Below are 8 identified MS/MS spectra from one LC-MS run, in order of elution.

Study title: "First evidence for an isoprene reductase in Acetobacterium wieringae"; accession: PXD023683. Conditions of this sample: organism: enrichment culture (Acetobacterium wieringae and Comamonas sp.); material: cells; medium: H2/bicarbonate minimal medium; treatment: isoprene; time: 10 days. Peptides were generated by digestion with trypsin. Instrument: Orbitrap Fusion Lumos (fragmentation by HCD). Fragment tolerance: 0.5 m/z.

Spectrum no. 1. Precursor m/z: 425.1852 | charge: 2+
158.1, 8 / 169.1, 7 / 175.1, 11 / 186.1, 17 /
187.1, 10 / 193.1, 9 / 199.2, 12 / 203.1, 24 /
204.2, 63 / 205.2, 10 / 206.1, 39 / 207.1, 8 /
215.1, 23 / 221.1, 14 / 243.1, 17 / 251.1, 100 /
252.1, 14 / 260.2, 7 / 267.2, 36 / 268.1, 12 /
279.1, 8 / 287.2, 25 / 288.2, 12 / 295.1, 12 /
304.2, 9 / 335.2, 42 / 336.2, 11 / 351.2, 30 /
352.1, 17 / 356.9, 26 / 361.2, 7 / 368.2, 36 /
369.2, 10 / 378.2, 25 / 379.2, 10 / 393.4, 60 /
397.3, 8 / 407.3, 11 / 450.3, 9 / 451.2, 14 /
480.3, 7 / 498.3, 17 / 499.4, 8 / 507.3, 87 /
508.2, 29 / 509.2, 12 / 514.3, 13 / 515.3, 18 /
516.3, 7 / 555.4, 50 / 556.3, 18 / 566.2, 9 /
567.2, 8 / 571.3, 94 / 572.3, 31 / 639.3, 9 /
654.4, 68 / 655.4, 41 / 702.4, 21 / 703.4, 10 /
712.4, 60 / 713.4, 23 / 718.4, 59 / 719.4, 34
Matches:
  M(+15.99)FGYMGK, 0.85
  MFGYM(+15.99)GK, 0.15
Formula: C38H56N8O10S2
Precursor error: -0.3 ppm
Matched intensity: 20%
Assigned peaks (first sequence): 186.1 is y2-18; 204.2 is y2; 267.2 is a2; 295.1 is b2; 335.2 is y3; 480.3 is y4-18; 498.3 is y4; 499.4 is y4 iso1; 515.3 is b4; 516.3 is b4 iso1; 555.4 is y5; 556.3 is y5 iso1; 702.4 is y6

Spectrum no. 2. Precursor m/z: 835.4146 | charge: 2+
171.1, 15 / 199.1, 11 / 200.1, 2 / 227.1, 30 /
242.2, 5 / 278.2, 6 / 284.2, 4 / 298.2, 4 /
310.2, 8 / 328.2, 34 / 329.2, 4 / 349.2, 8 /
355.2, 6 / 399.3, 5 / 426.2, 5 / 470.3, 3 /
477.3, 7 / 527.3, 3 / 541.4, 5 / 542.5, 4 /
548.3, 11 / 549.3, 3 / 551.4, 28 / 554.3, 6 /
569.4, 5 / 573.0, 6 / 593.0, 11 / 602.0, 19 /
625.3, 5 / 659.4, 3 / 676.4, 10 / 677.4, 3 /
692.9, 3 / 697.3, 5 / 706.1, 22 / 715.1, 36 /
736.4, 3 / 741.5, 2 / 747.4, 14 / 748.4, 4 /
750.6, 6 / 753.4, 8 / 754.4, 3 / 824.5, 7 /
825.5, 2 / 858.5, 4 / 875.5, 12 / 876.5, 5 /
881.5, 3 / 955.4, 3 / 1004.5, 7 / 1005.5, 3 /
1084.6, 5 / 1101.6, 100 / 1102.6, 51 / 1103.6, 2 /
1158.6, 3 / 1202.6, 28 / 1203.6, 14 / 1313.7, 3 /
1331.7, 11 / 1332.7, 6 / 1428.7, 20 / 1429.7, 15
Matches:
  GLAPETPEQAQAQAMK, 0.99
Formula: C70H116N20O25S
Precursor error: +0.3 ppm
Matched intensity: 73%
Assigned peaks: 171.1 is b2; 242.2 is b3; 278.2 is y2; 349.2 is y3; 477.3 is y4; 541.4 is a6; 548.3 is y5; 549.3 is y5 iso1; 551.4 is y10(2+) or b6-18; 569.4 is b6; 593.0 is y11-18(2+); 602.0 is y11(2+); 659.4 is y6-17; 676.4 is y6; 677.4 is y6 iso1; 706.1 is y13-18(2+); 715.1 is y13(2+); 747.4 is y7; 748.4 is y7 iso1; 750.6 is y14(2+); 858.5 is y8-17; 875.5 is y8; 876.5 is y8 iso1; 1004.5 is y9; 1005.5 is y9 iso1; 1084.6 is y10-17; 1101.6 is y10; 1102.6 is y10 iso1; 1202.6 is y11; 1203.6 is y11 iso1; 1313.7 is y12-18; 1331.7 is y12; 1332.7 is y12 iso1; 1428.7 is y13; 1429.7 is y13 iso1

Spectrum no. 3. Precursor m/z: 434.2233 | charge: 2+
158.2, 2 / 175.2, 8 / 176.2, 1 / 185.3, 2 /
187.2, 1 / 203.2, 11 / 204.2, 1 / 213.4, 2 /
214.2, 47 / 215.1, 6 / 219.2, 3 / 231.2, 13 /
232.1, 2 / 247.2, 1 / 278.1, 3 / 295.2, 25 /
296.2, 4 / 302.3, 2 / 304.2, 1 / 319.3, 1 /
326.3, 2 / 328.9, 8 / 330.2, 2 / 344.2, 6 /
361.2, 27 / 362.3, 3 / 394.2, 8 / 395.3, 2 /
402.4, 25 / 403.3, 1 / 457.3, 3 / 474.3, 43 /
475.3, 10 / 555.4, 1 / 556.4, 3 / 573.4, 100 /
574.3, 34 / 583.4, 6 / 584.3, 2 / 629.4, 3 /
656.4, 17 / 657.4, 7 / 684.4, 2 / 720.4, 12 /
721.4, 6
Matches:
  FM(+15.99)VIGER, 0.99
Formula: C38H62N10O11S
Precursor error: +0.0 ppm
Matched intensity: 62%
Assigned peaks: 175.2 is y1; 295.2 is b2; 304.2 is y2; 344.2 is y3-17; 361.2 is y3; 362.3 is y3 iso1; 394.2 is b3; 395.3 is b3 iso1; 457.3 is y4-17; 474.3 is y4; 475.3 is y4 iso1; 556.4 is y5-17; 573.4 is y5; 574.3 is y5 iso1; 720.4 is y6; 721.4 is y6 iso1

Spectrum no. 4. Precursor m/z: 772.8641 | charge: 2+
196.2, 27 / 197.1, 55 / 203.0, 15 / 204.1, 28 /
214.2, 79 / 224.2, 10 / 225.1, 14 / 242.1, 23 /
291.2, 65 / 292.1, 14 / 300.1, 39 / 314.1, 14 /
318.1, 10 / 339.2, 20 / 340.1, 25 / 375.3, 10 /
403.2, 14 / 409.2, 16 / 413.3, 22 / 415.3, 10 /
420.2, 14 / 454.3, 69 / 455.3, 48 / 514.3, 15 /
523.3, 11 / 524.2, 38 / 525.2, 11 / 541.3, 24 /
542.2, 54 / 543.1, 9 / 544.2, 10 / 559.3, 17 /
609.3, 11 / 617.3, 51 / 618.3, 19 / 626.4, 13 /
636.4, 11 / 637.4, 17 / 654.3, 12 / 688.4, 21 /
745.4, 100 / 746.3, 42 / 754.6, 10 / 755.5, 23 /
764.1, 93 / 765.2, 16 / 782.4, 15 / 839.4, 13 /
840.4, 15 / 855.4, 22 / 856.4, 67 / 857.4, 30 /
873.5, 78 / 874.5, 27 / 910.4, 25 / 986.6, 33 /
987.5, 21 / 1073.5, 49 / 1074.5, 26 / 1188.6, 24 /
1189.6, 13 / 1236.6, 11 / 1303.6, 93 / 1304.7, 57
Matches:
  QIDDSIQGAYYSGK, 0.99
Formula: C67H101N17O25
Precursor error: -1.2 ppm
Matched intensity: 67%
Assigned peaks: 204.1 is y2; 214.2 is a2; 224.2 is b2-18; 242.1 is b2; 291.2 is y3; 339.2 is b3-18; 340.1 is b3-17; 454.3 is y4; 541.3 is b5-18; 542.2 is b5-17; 543.1 is b5-17 iso1; 559.3 is b5; 617.3 is y5; 618.3 is y5 iso1; 654.3 is b6-18; 688.4 is y6; 745.4 is y7; 746.3 is y7 iso1; 764.1 is precursor-18(2+); 782.4 is b7-18; 839.4 is b8-18; 840.4 is b8-17; 855.4 is y8-18; 873.5 is y8; 874.5 is y8 iso1; 910.4 is b9-18; 986.6 is y9; 987.5 is y9 iso1; 1073.5 is y10; 1188.6 is y11; 1189.6 is y11 iso1; 1236.6 is b11-18; 1303.6 is y12; 1304.7 is y12 iso1

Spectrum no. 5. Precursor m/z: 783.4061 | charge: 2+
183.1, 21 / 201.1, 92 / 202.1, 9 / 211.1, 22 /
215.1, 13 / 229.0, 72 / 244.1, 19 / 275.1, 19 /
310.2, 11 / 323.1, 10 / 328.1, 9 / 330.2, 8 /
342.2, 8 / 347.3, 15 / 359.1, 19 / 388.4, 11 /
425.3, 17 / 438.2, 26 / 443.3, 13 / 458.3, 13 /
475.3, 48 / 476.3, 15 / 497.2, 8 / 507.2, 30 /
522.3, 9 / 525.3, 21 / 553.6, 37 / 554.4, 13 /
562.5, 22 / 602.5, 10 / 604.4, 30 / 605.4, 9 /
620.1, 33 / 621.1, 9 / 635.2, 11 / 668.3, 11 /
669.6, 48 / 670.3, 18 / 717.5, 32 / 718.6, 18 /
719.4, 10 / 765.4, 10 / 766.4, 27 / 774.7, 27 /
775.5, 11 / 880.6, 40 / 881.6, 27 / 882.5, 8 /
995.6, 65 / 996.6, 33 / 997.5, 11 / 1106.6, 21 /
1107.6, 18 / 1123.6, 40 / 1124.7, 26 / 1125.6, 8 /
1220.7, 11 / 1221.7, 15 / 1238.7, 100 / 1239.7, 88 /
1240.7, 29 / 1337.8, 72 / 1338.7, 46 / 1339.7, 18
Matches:
  EVVDQDYLESIKK, 0.99
Formula: C69H112N16O25
Precursor error: -0.5 ppm
Matched intensity: 73%
Assigned peaks: 201.1 is a2; 211.1 is b2-18; 229.0 is b2; 275.1 is y2; 310.2 is b3-18; 328.1 is b3; 388.4 is y3; 425.3 is b4-18; 443.3 is b4; 458.3 is y4-17; 475.3 is y4; 476.3 is y4 iso1; 562.5 is y9(2+); 604.4 is y5; 605.4 is y5 iso1; 620.1 is y10(2+); 668.3 is b6-18; 669.6 is y11(2+); 717.5 is y6; 718.6 is y6 iso1; 774.7 is precursor-18(2+); 880.6 is y7; 881.6 is y7 iso1; 995.6 is y8; 996.6 is y8 iso1; 1106.6 is y9-17; 1107.6 is y9-17 iso1; 1123.6 is y9; 1124.7 is y9 iso1; 1220.7 is y10-18; 1221.7 is y10-17; 1238.7 is y10; 1239.7 is y10 iso1; 1337.8 is y11; 1338.7 is y11 iso1

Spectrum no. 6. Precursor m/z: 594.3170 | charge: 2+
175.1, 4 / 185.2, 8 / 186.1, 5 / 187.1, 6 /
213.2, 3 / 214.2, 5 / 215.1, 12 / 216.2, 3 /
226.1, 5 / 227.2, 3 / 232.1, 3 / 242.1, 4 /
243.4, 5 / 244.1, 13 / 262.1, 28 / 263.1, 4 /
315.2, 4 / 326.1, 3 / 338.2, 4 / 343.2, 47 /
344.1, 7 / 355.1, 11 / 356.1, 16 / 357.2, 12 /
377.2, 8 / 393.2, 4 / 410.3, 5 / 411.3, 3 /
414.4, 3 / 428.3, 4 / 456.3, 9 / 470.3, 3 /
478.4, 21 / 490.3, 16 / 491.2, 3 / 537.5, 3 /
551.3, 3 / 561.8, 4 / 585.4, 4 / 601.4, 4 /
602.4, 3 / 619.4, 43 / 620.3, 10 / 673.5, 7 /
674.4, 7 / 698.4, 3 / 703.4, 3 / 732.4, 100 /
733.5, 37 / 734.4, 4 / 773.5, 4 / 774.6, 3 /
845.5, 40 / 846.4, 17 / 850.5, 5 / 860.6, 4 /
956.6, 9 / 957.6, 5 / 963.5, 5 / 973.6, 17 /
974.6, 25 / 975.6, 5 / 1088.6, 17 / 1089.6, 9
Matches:
  VDQILELDSR, 0.99
Formula: C50H86N14O19
Precursor error: +0.1 ppm
Matched intensity: 71%
Assigned peaks: 175.1 is y1; 187.1 is a2; 215.1 is b2; 244.1 is y2-18; 262.1 is y2; 315.2 is a3; 326.1 is b3-17; 343.2 is b3; 377.2 is y3; 428.3 is a4; 456.3 is b4; 478.4 is y8-18(2+); 490.3 is y4; 491.2 is y4 iso1; 551.3 is b5-18; 585.4 is precursor-18(2+); 601.4 is y5-18; 619.4 is y5; 620.3 is y5 iso1; 698.4 is b6; 732.4 is y6; 733.5 is y6 iso1; 845.5 is y7; 846.4 is y7 iso1; 956.6 is y8-17; 957.6 is y8-17 iso1; 973.6 is y8; 1088.6 is y9; 1089.6 is y9 iso1

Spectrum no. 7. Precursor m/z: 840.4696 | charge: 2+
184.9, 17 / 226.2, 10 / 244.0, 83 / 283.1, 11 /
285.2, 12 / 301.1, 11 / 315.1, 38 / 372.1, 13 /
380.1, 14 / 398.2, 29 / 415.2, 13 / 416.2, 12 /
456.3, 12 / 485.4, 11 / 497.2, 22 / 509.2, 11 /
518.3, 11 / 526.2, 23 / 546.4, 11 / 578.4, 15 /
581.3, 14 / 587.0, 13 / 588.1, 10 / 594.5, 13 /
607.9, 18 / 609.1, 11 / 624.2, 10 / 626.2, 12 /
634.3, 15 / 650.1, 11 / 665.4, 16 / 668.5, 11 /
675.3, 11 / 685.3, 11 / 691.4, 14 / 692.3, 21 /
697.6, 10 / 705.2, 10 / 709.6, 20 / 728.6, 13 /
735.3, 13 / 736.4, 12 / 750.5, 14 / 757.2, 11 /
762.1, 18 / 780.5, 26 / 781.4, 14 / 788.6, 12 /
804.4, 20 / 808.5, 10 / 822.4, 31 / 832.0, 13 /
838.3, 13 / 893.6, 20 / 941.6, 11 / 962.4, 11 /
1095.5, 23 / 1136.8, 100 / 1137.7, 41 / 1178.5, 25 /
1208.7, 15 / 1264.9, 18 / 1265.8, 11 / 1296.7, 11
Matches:
  DQATQPVVLATQAIPK, 0.90
Formula: C74H126N20O24
Precursor error: -0.4 ppm
Matched intensity: 36%
Assigned peaks: 226.2 is y2-18 or b2-18; 244.0 is b2 or y2; 315.1 is b3; 398.2 is b4-18; 526.2 is b5-18; 624.2 is b6-17; 728.6 is y7; 822.4 is b8-17; 1136.8 is y11; 1137.7 is y11 iso1; 1264.9 is y12; 1265.8 is y12 iso1

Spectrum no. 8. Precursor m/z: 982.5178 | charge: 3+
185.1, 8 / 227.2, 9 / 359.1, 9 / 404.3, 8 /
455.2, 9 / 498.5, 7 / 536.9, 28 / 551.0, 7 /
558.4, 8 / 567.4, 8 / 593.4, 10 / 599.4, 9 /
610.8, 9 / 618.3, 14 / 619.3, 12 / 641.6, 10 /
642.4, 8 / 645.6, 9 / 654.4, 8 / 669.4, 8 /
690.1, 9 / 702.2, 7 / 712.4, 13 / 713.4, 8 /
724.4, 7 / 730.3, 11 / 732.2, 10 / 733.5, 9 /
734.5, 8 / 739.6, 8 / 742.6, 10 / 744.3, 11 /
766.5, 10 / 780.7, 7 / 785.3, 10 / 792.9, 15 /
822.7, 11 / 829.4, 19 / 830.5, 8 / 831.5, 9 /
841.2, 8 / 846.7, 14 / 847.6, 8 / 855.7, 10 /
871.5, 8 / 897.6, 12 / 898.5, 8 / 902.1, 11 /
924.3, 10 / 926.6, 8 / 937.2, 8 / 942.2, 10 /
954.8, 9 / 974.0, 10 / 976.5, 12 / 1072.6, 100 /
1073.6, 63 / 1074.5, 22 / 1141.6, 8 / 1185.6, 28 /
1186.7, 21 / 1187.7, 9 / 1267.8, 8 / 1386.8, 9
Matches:
  LAVSTLEDLAQGSFQTVIPEIDTLDAAK, 0.90
Formula: C130H213N31O46
Precursor error: +1.2 ppm
Matched intensity: 43%
Assigned peaks: 185.1 is b2; 404.3 is y4; 536.9 is y10(2+); 567.4 is b6-18; 593.4 is y11(2+); 618.3 is y6; 822.7 is b16-18(2+) or y15-17(2+); 829.4 is b8; 830.5 is b8 iso1; 976.5 is precursor-18(3+); 1072.6 is y10; 1073.6 is y10 iso1; 1141.6 is b11; 1185.6 is y11; 1186.7 is y11 iso1